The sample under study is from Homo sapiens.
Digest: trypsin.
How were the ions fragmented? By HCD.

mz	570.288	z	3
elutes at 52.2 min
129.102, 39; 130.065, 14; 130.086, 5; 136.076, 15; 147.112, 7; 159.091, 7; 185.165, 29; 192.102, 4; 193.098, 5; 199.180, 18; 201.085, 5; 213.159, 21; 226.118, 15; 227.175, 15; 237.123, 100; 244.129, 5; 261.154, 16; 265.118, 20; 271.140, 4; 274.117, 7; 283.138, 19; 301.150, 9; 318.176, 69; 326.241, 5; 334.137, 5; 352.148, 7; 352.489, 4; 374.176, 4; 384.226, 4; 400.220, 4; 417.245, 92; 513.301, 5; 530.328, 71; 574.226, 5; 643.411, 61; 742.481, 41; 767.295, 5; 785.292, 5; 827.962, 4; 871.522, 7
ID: TYSWDNAQ(+0.98)VLLVGNK
Reliability: toss-up
Other candidates: TYSWDNAQ(+0.98)VILVGNK (toss-up)
Neutral mass: 1707.842 Da
Ions assigned (best match):
* 237.123 = a2
* 417.245 = y4
* 530.328 = y5
* 318.176 = y3
* 643.411 = y6
* 742.481 = y7
* 129.102 = y1-H2O
* 185.165 = int(VL-CO)
* 213.159 = int(VL)
* 265.118 = b2
* 199.180 = int(LL-CO)
* 261.154 = y2
* 136.076 = immonium Y
* 227.175 = int(LL)
* 301.150 = y3-NH3
* 352.148 = b3
* 147.112 = y1
* 159.091 = immonium W
* 274.117 = int(SW)
* 871.522 = y8
* 244.129 = y2-NH3
* 513.301 = y5-NH3
* 326.241 = int(VLL)
* 201.085 = int(AQ(+0.98))
* 767.295 = b6
* 130.086 = y1-NH3
* 334.137 = b3-H2O
* 400.220 = y4-NH3
* 271.140 = int(VGN)